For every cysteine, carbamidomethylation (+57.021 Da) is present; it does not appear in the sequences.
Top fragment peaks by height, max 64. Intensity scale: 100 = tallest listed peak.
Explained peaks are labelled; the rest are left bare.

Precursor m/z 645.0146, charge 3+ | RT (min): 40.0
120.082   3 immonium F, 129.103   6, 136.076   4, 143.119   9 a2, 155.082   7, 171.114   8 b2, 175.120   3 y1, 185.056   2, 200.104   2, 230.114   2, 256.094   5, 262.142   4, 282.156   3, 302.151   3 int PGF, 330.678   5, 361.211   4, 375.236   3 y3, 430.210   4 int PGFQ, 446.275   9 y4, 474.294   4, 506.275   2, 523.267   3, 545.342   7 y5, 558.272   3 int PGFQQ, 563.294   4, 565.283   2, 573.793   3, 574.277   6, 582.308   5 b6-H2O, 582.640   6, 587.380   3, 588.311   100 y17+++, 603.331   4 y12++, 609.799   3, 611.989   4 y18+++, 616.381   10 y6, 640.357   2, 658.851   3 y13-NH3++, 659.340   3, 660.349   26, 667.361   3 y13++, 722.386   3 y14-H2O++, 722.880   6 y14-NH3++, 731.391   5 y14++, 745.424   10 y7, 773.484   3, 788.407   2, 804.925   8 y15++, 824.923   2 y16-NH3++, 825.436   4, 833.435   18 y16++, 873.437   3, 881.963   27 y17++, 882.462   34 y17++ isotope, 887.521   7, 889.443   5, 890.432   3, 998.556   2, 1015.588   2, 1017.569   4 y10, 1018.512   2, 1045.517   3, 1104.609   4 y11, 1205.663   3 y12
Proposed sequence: VAPGFQQTSGSKEAVASLR
Match probability: 0.99
Modified residues: none; Molecular formula: C83H137N25O28; Calculated mass: 1932.0065 Da; Intensity explained: 67%; Source protein: Glycerophosphodiester phosphodiesterase domain-containing protein 5 (GDPD5, Q8WTR4); Residues: 404-422; Residues whose order the peaks leave open: G10-K12, S17-L18

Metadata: Species: Homo sapiens. enzyme=trypsin. Ion dissociation was performed by HCD.